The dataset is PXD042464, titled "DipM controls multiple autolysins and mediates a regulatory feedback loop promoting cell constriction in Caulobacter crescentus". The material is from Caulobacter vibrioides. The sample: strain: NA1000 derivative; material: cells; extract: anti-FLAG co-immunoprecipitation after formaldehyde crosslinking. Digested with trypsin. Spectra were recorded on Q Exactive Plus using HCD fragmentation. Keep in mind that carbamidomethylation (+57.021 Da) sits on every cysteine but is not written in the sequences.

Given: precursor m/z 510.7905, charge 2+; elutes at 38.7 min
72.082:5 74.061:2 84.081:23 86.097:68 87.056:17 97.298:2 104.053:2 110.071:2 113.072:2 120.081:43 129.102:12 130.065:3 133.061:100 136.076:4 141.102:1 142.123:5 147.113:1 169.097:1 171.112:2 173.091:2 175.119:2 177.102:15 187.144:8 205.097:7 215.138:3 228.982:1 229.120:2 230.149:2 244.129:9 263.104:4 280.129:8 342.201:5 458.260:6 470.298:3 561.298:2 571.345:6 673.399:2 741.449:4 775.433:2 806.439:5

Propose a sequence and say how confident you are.
- LTKDLIGFN (high)

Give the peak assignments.
74.06 is immonium T | 84.08 is immonium K-NH3 | 86.10 is immonium L/I | 87.06 is immonium N | 120.08 is immonium F | 133.06 is y1 | 171.11 is internal IG | 177.10 is internal GF-CO | 187.14 is a2 | 205.10 is internal GF | 215.14 is b2 | 229.12 is internal DL | 230.15 is internal TK | 244.13 is internal KD | 263.10 is y2-NH3 | 280.13 is y2 | 342.20 is internal DLI | 458.26 is b4 | 470.30 is internal KDLI | 571.35 is b5 | 741.45 is b7 | 806.44 is y7